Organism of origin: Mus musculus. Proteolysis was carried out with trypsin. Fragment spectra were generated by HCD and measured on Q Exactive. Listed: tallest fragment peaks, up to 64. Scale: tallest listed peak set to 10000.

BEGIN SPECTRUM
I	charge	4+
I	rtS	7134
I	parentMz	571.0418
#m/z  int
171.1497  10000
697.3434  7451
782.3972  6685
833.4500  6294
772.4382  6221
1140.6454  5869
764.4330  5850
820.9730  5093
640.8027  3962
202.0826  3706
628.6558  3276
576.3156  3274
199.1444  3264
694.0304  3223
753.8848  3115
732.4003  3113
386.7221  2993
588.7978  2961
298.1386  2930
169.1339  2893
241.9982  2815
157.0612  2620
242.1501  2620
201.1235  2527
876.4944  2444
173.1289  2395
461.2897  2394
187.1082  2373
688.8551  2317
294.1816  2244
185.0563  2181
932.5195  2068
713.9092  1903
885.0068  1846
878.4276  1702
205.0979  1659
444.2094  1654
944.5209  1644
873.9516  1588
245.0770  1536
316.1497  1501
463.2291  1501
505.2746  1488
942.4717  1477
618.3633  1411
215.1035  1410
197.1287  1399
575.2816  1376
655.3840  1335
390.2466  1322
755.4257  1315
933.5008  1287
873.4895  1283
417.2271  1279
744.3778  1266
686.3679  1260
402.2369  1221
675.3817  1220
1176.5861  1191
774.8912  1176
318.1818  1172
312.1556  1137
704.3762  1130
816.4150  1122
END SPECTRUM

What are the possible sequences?
SNPVHEIQSLDEVTNLDRSK (confident, 99%)

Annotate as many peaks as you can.
b2-NH3: 185.0563
b2: 202.0826
internal SLD-H2O: 298.1386
internal SLD: 316.1497
y3: 390.2466
y7 2+: 417.2271
internal QSLD: 444.2094
internal PVHE: 463.2291
y4: 505.2746
y10 2+: 588.7978
y5: 618.3633
y16 3+: 628.6558
y12 2+: 688.8551
y18 3+: 694.0304
internal PVHEIQ: 704.3762
y6: 732.4003
y13-NH3 2+: 744.3778
y7-NH3: 816.4150
y7: 833.4500
y15 2+: 873.9516
y8: 932.5195
y16 2+: 942.4717
y10: 1176.5861
Probably co-isolated: VVDSLQLTGTKPVATPVDWKK, 4+, precursor 571.33. Ions: b2 199.1444, y3 461.2897, y4 576.3156, y5 675.3817, y6 772.4382, y7 873.4895, y8 944.5209, y10 1140.6454